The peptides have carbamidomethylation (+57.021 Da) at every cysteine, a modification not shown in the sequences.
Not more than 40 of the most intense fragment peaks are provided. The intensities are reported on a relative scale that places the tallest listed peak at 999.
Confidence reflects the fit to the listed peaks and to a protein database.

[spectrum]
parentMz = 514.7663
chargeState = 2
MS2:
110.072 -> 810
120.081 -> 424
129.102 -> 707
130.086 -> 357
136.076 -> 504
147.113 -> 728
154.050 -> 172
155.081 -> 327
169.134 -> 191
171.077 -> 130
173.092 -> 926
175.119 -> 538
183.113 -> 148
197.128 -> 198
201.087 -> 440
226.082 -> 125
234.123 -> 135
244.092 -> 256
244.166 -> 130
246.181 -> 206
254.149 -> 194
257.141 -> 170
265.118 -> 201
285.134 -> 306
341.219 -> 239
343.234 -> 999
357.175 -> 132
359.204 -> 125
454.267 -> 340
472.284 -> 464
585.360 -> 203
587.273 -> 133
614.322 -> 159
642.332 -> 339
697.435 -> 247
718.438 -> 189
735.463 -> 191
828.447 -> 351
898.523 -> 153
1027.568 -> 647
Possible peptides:
  AENEIEPVK 99%
PTMs: none
Elemental formula: C44H73N11O17
Error: -0.5 ppm
Matched intensity: 41%
Cleavages seen: 5 of 8
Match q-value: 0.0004
Observed mass: 1027.518 Da
Ions assigned:
mz,ion
147.113,y1
246.181,y2
343.234,y3
585.360,y5
828.447,y7
201.087,b2
129.102,y1-18
130.086,y1-17
454.267,y4-18
173.092,a2
357.175,internal-NEI

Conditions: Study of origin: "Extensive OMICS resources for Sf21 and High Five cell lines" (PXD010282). Species in the dataset: Spodoptera frugiperda and Trichoplusia ni. The sample: strain: Sf21; material: cells; extract: tryptic peptides, high pH reversed-phase prefractionated; method: MaxQuant Andromeda peak list, HCD FTMS. The protease used was trypsin. Fragment m/z values are singly charged equivalents where a charge could be assigned, and as recorded otherwise.